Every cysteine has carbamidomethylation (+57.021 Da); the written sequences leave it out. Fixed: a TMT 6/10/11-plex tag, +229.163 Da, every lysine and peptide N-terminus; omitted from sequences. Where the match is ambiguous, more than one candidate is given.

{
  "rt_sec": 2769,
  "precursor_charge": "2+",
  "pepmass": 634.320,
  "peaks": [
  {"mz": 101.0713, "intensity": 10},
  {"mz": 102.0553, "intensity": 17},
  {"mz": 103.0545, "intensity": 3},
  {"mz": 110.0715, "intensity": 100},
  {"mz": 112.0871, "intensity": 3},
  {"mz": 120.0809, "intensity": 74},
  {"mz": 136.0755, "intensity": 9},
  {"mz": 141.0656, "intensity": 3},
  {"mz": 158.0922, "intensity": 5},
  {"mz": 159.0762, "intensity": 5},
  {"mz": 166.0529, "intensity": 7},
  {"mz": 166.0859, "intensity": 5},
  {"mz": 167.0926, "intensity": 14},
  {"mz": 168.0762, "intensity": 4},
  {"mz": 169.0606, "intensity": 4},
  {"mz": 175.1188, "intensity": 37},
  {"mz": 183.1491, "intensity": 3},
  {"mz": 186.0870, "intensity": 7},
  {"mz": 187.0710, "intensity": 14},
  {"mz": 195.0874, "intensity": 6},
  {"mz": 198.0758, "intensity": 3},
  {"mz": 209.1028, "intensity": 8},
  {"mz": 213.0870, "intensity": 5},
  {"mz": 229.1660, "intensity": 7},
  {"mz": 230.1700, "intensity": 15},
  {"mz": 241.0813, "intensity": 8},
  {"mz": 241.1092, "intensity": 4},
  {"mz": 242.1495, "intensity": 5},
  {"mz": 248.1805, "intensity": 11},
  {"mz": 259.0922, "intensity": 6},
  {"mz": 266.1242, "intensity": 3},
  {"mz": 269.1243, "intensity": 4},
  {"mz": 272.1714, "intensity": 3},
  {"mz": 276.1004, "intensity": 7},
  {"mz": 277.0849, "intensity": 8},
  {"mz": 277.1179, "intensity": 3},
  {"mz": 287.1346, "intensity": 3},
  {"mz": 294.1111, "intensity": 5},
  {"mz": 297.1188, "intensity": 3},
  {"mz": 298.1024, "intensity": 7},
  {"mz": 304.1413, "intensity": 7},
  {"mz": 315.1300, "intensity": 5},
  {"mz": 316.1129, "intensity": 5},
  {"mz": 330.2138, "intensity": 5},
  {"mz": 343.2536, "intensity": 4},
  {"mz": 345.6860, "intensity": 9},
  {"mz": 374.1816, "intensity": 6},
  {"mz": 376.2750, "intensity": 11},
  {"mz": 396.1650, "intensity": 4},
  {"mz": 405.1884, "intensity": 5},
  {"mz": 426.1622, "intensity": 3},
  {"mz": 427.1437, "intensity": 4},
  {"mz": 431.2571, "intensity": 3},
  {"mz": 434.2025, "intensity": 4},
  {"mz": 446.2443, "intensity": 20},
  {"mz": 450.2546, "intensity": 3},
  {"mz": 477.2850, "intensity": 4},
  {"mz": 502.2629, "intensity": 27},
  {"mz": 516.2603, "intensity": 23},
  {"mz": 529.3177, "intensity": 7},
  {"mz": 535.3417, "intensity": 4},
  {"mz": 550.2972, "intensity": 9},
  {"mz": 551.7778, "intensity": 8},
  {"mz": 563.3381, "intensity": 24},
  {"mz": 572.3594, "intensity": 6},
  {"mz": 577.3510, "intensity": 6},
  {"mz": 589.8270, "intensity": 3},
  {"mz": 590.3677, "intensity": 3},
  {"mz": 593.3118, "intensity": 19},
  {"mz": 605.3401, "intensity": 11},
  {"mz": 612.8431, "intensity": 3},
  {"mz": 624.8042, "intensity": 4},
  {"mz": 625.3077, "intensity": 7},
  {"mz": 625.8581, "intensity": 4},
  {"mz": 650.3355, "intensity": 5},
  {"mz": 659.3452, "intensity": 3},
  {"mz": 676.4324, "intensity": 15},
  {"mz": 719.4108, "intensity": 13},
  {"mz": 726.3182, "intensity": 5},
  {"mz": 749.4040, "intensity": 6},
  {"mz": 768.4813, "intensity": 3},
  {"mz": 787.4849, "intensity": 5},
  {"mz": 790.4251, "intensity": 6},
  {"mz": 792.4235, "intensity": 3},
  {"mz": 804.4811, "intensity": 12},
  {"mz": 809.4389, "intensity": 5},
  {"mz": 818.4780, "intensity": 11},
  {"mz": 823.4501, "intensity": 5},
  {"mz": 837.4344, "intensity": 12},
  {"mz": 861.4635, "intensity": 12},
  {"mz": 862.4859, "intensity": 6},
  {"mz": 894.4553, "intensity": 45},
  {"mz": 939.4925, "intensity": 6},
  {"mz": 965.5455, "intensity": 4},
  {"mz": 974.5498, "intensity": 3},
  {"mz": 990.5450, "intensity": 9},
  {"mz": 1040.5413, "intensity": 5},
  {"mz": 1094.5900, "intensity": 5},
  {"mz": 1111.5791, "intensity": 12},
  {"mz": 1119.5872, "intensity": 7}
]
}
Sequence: TDFPFGHAF
Est. probability: 95%
Competing matches: none
PTMs: only the fixed ones
Formula: C59[13C]4H83N12[15N]O15
Share of listed intensity explained: 36%
Backbone bonds with an ion: 6 of 8
Termini: one end was not made by the enzyme
Marked peaks: 110.0715: immonium H | 120.0809: immonium F | 166.0859: y_1 | 230.1700: intact tag | 266.1242: int. GHA | 374.1816: y_3 | 446.2443: b_2 | 516.2603: b_7 2+ | 551.7778: b_8 2+ | 593.3118: b_3 | 625.3077: precursor-H2O 2+ | 809.4389: a_5 | 837.4344: b_5 | 894.4553: b_6

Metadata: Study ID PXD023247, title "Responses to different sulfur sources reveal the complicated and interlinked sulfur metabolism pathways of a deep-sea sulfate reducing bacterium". Origin (species): Oceanidesulfovibrio marinus. Recorded for this sample: run type: fraction series; strain: CS1; material: cells. Proteins were subjected to digestion with trypsin. Instrument and fragmentation method: Q Exactive Plus, HCD.